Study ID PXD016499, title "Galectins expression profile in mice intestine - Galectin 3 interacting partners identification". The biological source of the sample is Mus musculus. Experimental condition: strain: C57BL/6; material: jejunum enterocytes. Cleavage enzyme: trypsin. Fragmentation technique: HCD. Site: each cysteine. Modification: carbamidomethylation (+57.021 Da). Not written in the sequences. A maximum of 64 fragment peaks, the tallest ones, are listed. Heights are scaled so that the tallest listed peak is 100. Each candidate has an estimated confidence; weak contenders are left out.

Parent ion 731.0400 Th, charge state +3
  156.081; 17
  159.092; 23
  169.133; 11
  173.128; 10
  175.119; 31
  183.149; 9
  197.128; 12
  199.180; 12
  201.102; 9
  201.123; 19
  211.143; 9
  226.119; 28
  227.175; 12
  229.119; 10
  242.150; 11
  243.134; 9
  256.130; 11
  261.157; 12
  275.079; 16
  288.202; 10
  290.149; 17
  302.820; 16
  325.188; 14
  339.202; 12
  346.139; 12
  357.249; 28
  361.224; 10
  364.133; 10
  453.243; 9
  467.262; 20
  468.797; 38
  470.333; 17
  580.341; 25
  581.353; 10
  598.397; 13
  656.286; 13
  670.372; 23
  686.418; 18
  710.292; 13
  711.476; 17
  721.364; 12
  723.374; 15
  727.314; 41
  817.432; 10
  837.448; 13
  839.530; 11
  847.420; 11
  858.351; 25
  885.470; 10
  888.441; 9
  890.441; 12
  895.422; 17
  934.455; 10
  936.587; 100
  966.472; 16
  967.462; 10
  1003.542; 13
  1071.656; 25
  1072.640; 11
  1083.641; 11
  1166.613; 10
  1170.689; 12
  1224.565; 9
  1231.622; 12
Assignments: 275.079 -> b2, 325.188 -> int. PVQ, 339.202 -> int. PQI, 357.249 -> y3, 453.243 -> int. PVQGA, 467.262 -> int. PQIQ, 468.797 -> y8++, 470.333 -> y4, 580.341 -> int. PQIQL, 598.397 -> y5, 656.286 -> b6, 710.292 -> b7-NH3, 711.476 -> y6, 727.314 -> b7, 839.530 -> y7, 858.351 -> b8, 936.587 -> y8, 1083.641 -> y9, 1170.689 -> y10
Candidates, best first: {"CNPVQGAMYSFPQIQLPLK": "confident, 99%"}
Chemical formula: C99H155N25O27S2
Bond coverage: 12 of 18
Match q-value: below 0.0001
From protein: Alanine aminotransferase 1 (Gpt, Q8QZR5)
Location: 405-423
Protein's organism: Mus musculus
Observed mass: 2190.098 Da
Stretches of unproven order: C1-N2, P3-G6, P17-K19